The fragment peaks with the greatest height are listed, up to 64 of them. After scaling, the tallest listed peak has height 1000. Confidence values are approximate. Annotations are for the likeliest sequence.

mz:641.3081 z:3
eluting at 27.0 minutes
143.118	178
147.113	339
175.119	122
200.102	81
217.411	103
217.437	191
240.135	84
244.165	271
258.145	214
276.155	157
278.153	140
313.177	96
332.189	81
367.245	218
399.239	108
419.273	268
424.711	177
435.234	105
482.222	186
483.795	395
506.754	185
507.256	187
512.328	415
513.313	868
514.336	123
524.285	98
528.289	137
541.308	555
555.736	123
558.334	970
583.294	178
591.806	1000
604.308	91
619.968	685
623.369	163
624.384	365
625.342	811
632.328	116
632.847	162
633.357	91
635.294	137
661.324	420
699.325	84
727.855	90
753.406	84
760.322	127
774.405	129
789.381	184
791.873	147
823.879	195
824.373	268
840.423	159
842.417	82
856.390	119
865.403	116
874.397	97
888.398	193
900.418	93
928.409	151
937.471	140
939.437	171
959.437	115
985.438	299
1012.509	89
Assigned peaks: 175.119 -> y1 | 313.177 -> y7++ | 528.289 -> y6 | 625.342 -> y7 | 635.294 -> prec-H2O+++ | 753.406 -> y9 | 760.322 -> b8 | 840.423 -> y10 | 865.403 -> b21-H2O++ | 874.397 -> b21++ | 900.418 -> a10 | 928.409 -> b10 | 937.471 -> y11 | 985.438 -> b11
Plausible peptides:
- SGDRGETGPAGPSGAPGPAGAR, 90%
Modified residues: none | Calculated mass: 1920.9038 Da | Precursor mass error: -0.7 ppm | Cleavages seen: 8 of 21 | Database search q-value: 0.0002 | Precursor neutral mass: 1920.902 Da | Order not fixed by the main ion series: S1-G8, P9-A10, G14-A15, G17-A21

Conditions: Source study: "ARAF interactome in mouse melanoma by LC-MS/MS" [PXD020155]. Sample source (organism): Mus musculus. Sample conditions: strain: NRAS-mutated mouse melanoma cells; material: cultured melanoma cells; medium: HAM F-12 with 10% fetal bovine serum; extract: anti-ARAF immunoprecipitation, on-bead tryptic digest. Proteolysis was carried out with trypsin. Instrument and fragmentation method: Q Exactive HF-X, HCD.